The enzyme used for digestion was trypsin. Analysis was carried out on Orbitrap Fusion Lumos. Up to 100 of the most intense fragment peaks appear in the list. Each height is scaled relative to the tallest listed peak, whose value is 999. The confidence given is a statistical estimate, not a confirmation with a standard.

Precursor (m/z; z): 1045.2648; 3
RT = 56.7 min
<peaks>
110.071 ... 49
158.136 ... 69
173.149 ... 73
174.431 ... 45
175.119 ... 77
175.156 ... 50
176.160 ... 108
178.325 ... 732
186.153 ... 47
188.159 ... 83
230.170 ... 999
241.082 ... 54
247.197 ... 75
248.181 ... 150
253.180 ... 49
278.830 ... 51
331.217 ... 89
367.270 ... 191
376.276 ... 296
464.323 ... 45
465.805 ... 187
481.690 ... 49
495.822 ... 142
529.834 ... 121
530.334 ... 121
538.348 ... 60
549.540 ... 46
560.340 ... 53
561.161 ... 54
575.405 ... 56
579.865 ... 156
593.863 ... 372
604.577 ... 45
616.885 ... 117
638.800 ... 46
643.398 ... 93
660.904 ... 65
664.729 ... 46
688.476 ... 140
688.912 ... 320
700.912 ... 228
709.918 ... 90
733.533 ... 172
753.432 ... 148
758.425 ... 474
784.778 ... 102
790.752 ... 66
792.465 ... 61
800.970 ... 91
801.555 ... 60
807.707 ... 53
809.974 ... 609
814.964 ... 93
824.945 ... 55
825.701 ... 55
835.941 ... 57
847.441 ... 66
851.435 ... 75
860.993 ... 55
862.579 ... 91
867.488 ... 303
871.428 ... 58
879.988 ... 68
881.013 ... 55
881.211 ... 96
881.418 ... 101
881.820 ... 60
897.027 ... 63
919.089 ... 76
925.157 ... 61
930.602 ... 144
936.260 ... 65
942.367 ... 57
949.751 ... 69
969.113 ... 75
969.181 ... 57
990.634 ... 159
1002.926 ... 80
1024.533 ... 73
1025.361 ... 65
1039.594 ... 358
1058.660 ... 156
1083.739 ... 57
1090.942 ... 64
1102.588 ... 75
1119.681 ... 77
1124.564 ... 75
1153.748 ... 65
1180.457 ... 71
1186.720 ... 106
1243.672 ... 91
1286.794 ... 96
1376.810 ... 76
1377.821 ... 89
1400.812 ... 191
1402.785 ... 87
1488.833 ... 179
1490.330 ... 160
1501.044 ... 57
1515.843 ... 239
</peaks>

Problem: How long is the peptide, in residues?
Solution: 19 residues long.

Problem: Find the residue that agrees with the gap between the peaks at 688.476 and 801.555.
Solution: Here the gap is 113.079, a match for leucine or isoleucine (L/I) with its residue mass of 113.084.

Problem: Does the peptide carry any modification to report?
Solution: Yes. Modification(s): a TMT 6/10/11-plex tag on the N-terminus, a TMT 6/10/11-plex tag on K2, a TMT 6/10/11-plex tag on K18 and a TMT 6/10/11-plex tag on K19.

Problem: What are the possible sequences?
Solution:
1) [TMT6plex]-TK[TMT6plex]LEQQVDDLEGSLEQEK[TMT6plex]K[TMT6plex] | 0.99

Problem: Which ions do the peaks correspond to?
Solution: {"cleaved tag": 230.17, "b1+": 331.22, "y2++": 367.27, "y1+": 376.28, "b4++": 465.81, "y4++": 495.82, "b5++": 529.83, "b5++ isotope": 530.33, "y5++": 560.34, "b6++": 593.86, "y6++": 616.89, "b7++": 643.40, "b2+": 688.48, "y8++": 688.91, "b8++": 700.91, "y2+": 733.53, "y9++": 753.43, "b9++": 758.43, "y10-H2O++": 800.97, "b3+": 801.56, "y10++": 809.97, "b10++": 814.96, "y3+": 862.58, "y11++": 867.49, "b4+": 930.60, "y4+": 990.63, "p-NH3+++": 1039.59, "b5+": 1058.66, "y15++": 1102.59, "y5+": 1119.68, "b6+": 1186.72, "y8+": 1376.81, "y8+ isotope": 1377.82, "b8+": 1400.81, "y9-NH3+": 1488.83, "b9+": 1515.84}

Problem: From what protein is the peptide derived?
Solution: Myosin-4 (Myh4, Q5SX39), residues 1029 to 1047; number of other genes with the same peptide: 1.

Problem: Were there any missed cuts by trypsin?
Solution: 2 skipped, after K2 and K18.